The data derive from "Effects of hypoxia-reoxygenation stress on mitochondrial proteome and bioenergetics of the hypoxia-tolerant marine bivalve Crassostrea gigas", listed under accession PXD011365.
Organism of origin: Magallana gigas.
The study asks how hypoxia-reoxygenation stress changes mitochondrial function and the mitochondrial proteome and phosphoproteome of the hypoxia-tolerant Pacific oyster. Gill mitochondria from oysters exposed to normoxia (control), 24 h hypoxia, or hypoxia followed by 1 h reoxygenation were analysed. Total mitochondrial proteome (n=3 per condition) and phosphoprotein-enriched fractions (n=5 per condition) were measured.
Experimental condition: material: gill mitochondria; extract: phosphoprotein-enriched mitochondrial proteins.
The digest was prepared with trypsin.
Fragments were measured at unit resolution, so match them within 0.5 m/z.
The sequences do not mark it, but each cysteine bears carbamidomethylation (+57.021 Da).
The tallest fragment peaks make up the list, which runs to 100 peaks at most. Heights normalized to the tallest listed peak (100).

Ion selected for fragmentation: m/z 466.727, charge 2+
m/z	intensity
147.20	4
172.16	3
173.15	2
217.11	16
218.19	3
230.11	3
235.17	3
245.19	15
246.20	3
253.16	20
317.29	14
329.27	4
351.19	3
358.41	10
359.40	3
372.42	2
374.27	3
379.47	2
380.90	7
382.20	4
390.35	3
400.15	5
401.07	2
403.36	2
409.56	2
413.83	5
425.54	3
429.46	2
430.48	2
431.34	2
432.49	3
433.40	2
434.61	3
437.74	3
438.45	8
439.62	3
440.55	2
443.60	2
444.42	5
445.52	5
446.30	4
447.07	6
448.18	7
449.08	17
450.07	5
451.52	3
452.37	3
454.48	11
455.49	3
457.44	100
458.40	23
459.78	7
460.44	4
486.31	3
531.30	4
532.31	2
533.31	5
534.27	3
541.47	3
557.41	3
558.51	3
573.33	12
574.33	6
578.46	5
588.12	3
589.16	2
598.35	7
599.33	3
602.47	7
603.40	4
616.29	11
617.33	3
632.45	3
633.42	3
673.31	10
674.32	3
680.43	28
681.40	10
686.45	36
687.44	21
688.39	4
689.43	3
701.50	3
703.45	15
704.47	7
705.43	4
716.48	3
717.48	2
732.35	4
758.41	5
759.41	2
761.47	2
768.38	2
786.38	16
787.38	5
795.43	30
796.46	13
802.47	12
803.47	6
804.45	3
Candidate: HDFSEGLK [uncertain]; HDFSEGIK [uncertain]
Measured neutral mass: 931.439 Da
Interpreted peaks for the leading candidate: 147.20 [y1 +K], 317.29 [y3 +GL], 533.31 [y5 +SE], 680.43 [y6 +F], 795.43 [y7 +D], 253.16 [b2 +HD], 400.15 [b3 +F], 616.29 [b5 +SE], 673.31 [b6 +G], 786.38 [b7 +L], 235.17 [b2-H2O], 382.20 [b3-H2O], 768.38 [b7-H2O], 457.44 [p-H2O^2+], 617.33 [b5 isotope], 674.32 [b6 isotope], 681.40 [y6 isotope], 787.38 [b7 isotope], 796.46 [y7 isotope]